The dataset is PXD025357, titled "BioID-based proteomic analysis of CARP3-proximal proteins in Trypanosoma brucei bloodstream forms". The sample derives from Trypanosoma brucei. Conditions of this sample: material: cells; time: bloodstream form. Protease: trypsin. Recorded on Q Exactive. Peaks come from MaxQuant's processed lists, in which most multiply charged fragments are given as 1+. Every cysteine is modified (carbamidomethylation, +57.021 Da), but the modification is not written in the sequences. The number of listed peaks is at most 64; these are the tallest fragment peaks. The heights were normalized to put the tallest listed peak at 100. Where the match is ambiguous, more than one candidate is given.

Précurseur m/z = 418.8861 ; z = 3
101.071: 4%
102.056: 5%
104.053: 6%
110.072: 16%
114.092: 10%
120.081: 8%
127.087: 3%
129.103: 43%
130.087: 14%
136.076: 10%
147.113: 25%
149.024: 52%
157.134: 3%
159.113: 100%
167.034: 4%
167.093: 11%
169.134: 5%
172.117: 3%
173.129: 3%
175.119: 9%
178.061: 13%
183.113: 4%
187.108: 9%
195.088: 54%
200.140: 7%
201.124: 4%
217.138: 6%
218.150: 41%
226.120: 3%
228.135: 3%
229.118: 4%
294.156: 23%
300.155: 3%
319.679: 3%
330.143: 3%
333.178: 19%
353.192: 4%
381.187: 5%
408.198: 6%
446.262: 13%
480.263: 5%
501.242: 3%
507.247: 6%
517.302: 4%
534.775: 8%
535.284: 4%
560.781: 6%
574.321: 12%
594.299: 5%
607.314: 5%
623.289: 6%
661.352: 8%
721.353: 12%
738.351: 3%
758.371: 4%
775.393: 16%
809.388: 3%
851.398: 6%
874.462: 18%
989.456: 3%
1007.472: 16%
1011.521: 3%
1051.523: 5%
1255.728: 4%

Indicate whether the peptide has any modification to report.
No modification to report.

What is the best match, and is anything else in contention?
SVGHVNSGAIDAK
Chance of being right: 99%

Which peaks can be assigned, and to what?
147.113: y1 +K
218.150: y2 +A
333.178: y3 +D
167.093: y3++
446.262: y4 +I
517.302: y5 +A
574.321: y6 +G
661.352: y7 +S
775.393: y8 +N
874.462: y9 +V
1011.521: y10 +H
534.775: y11++ +G
187.108: b2 +SV
381.187: b4 +GH
480.263: b5 +V
594.299: b6 +N
738.351: b8 +SG
809.388: b9 +A
129.103: y1-H2O
130.087: y1-NH3
200.140: y2-H2O
201.124: y2-NH3
758.371: y8-NH3
1051.523: y11-NH3
226.120: b3-H2O
159.113: a2
353.192: a4
195.088: internal-GH
229.118: internal-ID
294.156: internal-VGH
300.155: internal-AID
330.143: internal-NSGA
408.198: internal-GHVN
110.072: imm H

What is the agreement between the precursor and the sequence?
Expected m/z 418.8861; deviation 0.0 ppm.